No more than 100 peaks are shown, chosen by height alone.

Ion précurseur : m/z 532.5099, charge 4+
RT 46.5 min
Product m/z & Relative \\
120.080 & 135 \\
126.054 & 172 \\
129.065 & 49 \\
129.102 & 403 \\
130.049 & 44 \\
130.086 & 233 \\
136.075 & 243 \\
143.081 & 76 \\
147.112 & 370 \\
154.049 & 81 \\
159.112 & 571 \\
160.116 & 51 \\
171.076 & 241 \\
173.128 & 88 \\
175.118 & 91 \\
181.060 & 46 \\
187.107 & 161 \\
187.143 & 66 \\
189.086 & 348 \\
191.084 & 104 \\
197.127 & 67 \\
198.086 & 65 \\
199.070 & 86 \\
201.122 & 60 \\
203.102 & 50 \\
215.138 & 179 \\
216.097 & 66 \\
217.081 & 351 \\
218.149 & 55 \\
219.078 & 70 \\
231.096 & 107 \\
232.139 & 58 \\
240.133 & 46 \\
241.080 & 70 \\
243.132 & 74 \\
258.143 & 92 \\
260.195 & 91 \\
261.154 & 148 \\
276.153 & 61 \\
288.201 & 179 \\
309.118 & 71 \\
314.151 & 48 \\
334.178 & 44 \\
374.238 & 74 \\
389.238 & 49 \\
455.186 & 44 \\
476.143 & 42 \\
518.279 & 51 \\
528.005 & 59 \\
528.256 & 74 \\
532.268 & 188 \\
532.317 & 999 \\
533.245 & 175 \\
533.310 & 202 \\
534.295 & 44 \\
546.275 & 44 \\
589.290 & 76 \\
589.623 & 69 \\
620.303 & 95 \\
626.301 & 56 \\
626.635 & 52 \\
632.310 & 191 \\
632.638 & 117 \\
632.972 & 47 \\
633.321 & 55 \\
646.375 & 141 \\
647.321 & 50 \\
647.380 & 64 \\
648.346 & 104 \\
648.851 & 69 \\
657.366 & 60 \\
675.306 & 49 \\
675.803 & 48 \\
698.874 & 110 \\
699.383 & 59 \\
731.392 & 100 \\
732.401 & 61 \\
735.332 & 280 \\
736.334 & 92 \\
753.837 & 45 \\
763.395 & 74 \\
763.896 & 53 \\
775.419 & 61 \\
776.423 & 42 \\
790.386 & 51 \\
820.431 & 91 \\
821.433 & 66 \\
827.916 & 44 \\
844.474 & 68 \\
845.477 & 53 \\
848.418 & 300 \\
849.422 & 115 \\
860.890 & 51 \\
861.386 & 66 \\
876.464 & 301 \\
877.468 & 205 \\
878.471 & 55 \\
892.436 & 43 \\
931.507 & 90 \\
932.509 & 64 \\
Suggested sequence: QSQEEETHRLEIEELEK (secure)
Chemical formula: C88H143N25O36; Theoretical neutral mass: 2126.0128 Da; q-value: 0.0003; Species: Mus musculus; Neutral mass: 2126.010 Da; Order not shown by the fragments: Q1-S2, H8-I12
Annotated peaks: y_1-H2O = 129.10; y_1 = 147.11; y_1-NH3 = 130.09; y_11^2+ = 698.87; y_10^2+ = 648.35; y_2-H2O = 258.14; b_2-NH3 = 199.07; y_12^2+ = 763.40; p-NH3^4+ = 528.26; y_10^2+ M+1 = 648.85; b_2 = 216.10; b_14-NH3^2+ = 861.39; b_2-H2O = 198.09; y_2 = 276.15; p-H2O^4+ = 528.01; y_12^2+ M+1 = 763.90; y_4 = 518.28; b_14-H2O^2+ = 860.89; y_5 = 647.32; b_11-H2O^2+ = 675.31; y_3 = 389.24; b_11-H2O^2+ M+1 = 675.80; y_13^2+ = 827.92; b_4-H2O = 455.19; y_14^2+ = 892.44

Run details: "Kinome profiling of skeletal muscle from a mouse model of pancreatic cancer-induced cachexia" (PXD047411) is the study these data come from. In terms of species, the sample is from Mus musculus. Sample details: strain: C57BL/6J; material: quadriceps muscle; extract: multiplexed kinase inhibitor bead enrichment. Cleavage enzyme: trypsin. Measured on Q Exactive HF (HCD).